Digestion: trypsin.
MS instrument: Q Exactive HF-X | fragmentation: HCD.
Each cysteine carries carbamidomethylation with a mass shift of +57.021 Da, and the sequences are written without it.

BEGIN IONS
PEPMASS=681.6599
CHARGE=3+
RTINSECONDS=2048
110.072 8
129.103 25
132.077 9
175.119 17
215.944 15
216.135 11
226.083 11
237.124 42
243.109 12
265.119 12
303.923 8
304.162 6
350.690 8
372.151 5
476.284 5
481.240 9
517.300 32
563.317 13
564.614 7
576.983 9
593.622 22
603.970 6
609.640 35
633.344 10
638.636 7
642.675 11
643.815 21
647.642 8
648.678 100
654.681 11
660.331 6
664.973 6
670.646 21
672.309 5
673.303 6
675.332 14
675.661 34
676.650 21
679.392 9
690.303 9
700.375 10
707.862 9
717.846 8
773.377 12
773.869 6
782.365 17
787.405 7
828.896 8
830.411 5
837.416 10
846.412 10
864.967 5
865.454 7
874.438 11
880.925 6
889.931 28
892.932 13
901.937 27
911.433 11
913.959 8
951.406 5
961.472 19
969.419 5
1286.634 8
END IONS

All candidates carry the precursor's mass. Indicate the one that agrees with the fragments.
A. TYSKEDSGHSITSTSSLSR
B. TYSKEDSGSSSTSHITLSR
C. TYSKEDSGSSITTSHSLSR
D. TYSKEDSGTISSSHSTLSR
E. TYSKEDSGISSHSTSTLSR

Best fit: D

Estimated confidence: very high
Annotation: 175.119: y_1, 476.284: y_4, 563.317: y_5, 700.375: y_6, 350.690: y_6++, 787.405: y_7, 874.438: y_8, 961.472: y_9, 481.240: y_9++, 660.331: y_13++, 717.846: y_14++, 782.365: y_15++, 846.412: y_16++, 564.614: y_16+++, 889.931: y_17++, 593.622: y_17+++, 265.119: b_2, 969.419: b_9, 672.309: b_13++, 837.416: y_16-H2O++, 880.925: y_17-H2O++, 951.406: b_9-H2O, 237.124: a_2, 675.661: precursor-H2O+++, 110.072: Imm-H